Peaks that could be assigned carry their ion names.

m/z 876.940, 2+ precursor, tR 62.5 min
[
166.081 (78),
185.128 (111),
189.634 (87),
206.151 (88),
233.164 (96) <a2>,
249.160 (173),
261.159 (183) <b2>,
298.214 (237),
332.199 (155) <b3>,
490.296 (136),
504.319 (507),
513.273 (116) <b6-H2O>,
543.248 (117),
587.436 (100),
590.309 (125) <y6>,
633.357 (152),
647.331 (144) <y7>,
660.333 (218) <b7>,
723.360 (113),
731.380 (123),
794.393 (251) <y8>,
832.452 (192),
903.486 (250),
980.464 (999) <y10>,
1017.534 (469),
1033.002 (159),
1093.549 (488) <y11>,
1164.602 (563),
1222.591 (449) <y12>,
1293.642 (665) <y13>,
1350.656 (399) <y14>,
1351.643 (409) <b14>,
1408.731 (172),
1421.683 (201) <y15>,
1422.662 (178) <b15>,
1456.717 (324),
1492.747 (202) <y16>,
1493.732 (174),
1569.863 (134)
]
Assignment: IFAAGAEIGEFGGMAVGR
Estimated probability: 0.99
Chemical formula: C78H121N21O23S
Calculated monoisotopic mass: 1751.8665 Da
Explained intensity: 54%
Bond coverage: 12 of 17
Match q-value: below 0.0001
Protein match: enoyl-CoA hydratase (echA82, A0A0D8FW71)
Neutral mass: 1751.865 Da
Another precursor seems to contribute: AILYEFNADNLTLTR (2+, m/z 877.46): b2 185.128, b3 298.214, y4 490.296, y7 832.452, y8 903.486, y9 1017.534, y10 1164.602, y12 1456.717

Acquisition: Material from Ferrimicrobium acidiphilum DSM 19497 was analysed. Sample conditions: strain: DSM 19497; material: cells. Digestion of the proteins employed trypsin. Fragmentation was carried out by HCD, with Orbitrap Fusion as the instrument.